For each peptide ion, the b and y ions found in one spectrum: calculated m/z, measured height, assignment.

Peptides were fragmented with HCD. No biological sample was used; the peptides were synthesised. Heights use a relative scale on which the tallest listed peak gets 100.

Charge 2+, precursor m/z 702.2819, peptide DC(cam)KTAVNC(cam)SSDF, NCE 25
166.086 <41> <y1+>
276.065 <33> <b2+>
281.113 <62> <y2+>
368.145 <15> <y3+>
395.182 <4> <b7++>
404.160 <13> <b3+>
455.177 <16> <y4+>
475.197 <14> <b8++>
505.208 <18> <b4+>
518.713 <4> <b9++>
562.229 <5> <b10++>
576.245 <34> <b5+>
615.208 <30> <y5+>
619.742 <35> <b11++>
644.768 <2> <y11++>
675.313 <100> <b6+>
729.251 <64> <y6+>
789.356 <24> <b7+>
828.319 <15> <y7+>
899.356 <6> <y8+>
949.387 <17> <b8+>
1000.404 <8> <y9+>
1036.419 <17> <b9+>
1123.451 <16> <b10+>
1128.499 <13> <y10+>
1238.478 <16> <b11+>

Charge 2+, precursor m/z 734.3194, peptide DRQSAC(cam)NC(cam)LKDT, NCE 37
120.066 <3> <y1+>
235.092 <3> <y2+>
272.135 <19> <b2+>
359.650 <9> <b6++>
363.187 <47> <y3+>
400.194 <11> <b3+>
416.672 <20> <b7++>
476.271 <6> <y4+>
487.226 <17> <b4+>
496.687 <35> <b8++>
558.263 <69> <b5+>
617.277 <13> <b10++>
636.302 <4> <y5+>
674.790 <58> <b11++>
676.806 <5> <y11++>
718.294 <63> <b6+>
750.345 <2> <y6+>
832.337 <100> <b7+>
910.376 <2> <y7+>
992.367 <98> <b8+>
1105.451 <67> <b9+>
1233.546 <6> <b10+>

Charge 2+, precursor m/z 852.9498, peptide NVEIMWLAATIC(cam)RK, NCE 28
147.113 <11> <y1+>
214.119 <50> <b2+>
343.161 <80> <b3+>
456.245 <47> <b4+>
463.245 <20> <y3+>
587.286 <14> <b5+>
625.331 <20> <y10++>
681.873 <21> <y11++>
746.394 <17> <y12++>
748.413 <51> <y6+>
773.365 <19> <b6+>
819.451 <100> <y7+>
886.449 <14> <b7+>
932.535 <54> <y8+>
1118.614 <74> <y9+>
1249.654 <70> <y10+>
1362.738 <15> <y11+>
1402.686 <19> <b12+>

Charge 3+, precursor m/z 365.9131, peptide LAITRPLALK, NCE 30
147.113 <39> <y1+>
185.128 <22> <b2+>
260.197 <15> <y2+>
326.711 <4> <b6++>
331.234 <3> <y3+>
349.240 <2> <y6++>
399.763 <22> <y7++>
456.305 <80> <y8++>
491.824 <100> <y9++>
541.371 <5> <y5+>
652.414 <35> <b6+>
697.472 <2> <y6+>
765.498 <18> <b7+>
798.520 <14> <y7+>
836.535 <20> <b8+>

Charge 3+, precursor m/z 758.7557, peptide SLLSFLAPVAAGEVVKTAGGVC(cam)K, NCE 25
147.113 <4> <y1+>
201.123 <43> <b2+>
307.143 <3> <y2+>
314.207 <17> <b3+>
401.239 <8> <b4+>
548.308 <6> <b5+>
638.340 <3> <y13++>
661.392 <5> <b6+>
673.858 <3> <y14++>
732.429 <5> <b7+>
771.919 <100> <y16++>
807.438 <73> <y17++>
863.980 <51> <y18++>
919.503 <5> <y9+>
937.514 <30> <y19++>
981.030 <48> <y20++>
1037.572 <17> <y21++>
1204.635 <4> <y12+>

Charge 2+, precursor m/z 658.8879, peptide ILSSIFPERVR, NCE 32
175.119 <80> <y1+>
227.175 <96> <b2+>
274.187 <17> <y2+>
314.207 <23> <b3+>
328.696 <24> <y5++>
401.239 <28> <b4+>
402.230 <30> <y6++>
430.288 <46> <y3+>
458.772 <13> <y7++>
502.288 <26> <y8++>
514.324 <14> <b5+>
545.804 <96> <y9++>
602.346 <100> <y10++>
656.384 <92> <y5+>
803.452 <76> <y6+>
916.536 <22> <y7+>
1003.568 <23> <y8+>
1043.588 <22> <b9+>
1090.600 <94> <y9+>
1142.657 <23> <b10+>
1203.684 <5> <y10+>

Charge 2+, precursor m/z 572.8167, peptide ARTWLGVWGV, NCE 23
118.086 <5> <y1+>
175.108 <30> <y2+>
228.146 <2> <b2+>
329.193 <2> <b3+>
361.187 <48> <y3+>
392.727 <5> <b7++>
460.255 <1> <y4+>
485.767 <12> <b8++>
514.277 <22> <b9++>
515.273 <3> <b4+>
517.277 <4> <y5+>
628.357 <15> <b5+>
630.361 <2> <y6+>
685.378 <6> <b6+>
784.446 <100> <b7+>
816.440 <1> <y7+>
970.526 <48> <b8+>
1027.547 <14> <b9+>

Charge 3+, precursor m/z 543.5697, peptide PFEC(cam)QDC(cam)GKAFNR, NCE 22
175.119 <1> <y1+>
245.128 <17> <b2+>
374.171 <7> <b3+>
426.711 <28> <y7++>
436.230 <3> <y3+>
484.224 <1> <y8++>
507.267 <12> <y4+>
548.254 <6> <y9++>
597.239 <1> <b10++>
628.269 <31> <y10++>
692.384 <2> <y6+>
692.790 <100> <y11++>
766.324 <70> <y12++>
777.287 <10> <b6+>
852.414 <3> <y7+>

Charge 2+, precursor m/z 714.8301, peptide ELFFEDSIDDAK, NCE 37
147.113 <23> <y1+>
218.150 <73> <y2+>
243.134 <100> <b2+>
333.177 <51> <y3+>
382.177 <2> <y7++>
390.202 <10> <b3+>
448.204 <66> <y4+>
520.233 <1> <y9++>
537.271 <1> <b4+>
561.288 <17> <y5+>
648.320 <41> <y6+>
763.347 <41> <y7+>
892.389 <43> <y8+>
1039.458 <32> <y9+>
1186.526 <11> <y10+>

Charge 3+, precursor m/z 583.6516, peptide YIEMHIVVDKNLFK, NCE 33
147.113 <23> <y1+>
204.136 <4> <y3++>
261.158 <1> <y4++>
277.155 <34> <b2+>
294.181 <30> <y2+>
325.205 <2> <y5++>
337.652 <5> <b5++>
382.719 <2> <y6++>
394.194 <3> <b6++>
406.197 <10> <b3+>
407.265 <9> <y3+>
432.253 <5> <y7++>
443.728 <1> <b7++>
481.787 <4> <y8++>
521.308 <18> <y4+>
537.238 <2> <b4+>
538.329 <4> <y9++>
606.859 <66> <y10++>
649.403 <28> <y5+>
671.845 <2> <b11++>
672.379 <33> <y11++>
674.297 <19> <b5+>
728.387 <34> <b12++>
736.900 <100> <y12++>
764.430 <28> <y6+>
787.381 <11> <b6+>
793.442 <47> <y13++>
863.499 <44> <y7+>
886.449 <5> <b7+>
962.567 <67> <y8+>
985.518 <1> <b8+>
1075.651 <32> <y9+>
1100.544 <1> <b9+>
1212.710 <6> <y10+>
1343.750 <1> <y11+>

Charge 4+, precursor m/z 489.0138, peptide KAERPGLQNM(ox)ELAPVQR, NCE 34
175.119 <17> <y1+>
200.139 <1> <b2+>
250.153 <27> <y4++>
285.672 <3> <y5++>
303.178 <9> <y2+>
329.182 <1> <b3+>
332.186 <1> <b9+++>
376.724 <1> <b7++>
381.198 <10> <b10+++>
402.246 <11> <y3+>
424.212 <3> <b11+++>
440.754 <14> <b8++>
497.775 <46> <b9++>
499.299 <100> <y4+>
570.336 <43> <y5+>
571.293 <24> <b10++>
635.814 <46> <b11++>
683.420 <11> <y6+>
692.356 <7> <b12++>
752.441 <3> <b7+>
880.500 <3> <b8+>
994.543 <1> <b9+>

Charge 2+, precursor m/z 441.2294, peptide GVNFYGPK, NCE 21
147.113 <1> <y1+>
157.097 <21> <b2+>
244.166 <2> <y2+>
271.140 <4> <b3+>
301.187 <6> <y3+>
363.184 <7> <y6++>
412.719 <2> <y7++>
418.208 <1> <b4+>
464.250 <7> <y4+>
581.272 <1> <b5+>
611.319 <12> <y5+>
725.362 <100> <y6+>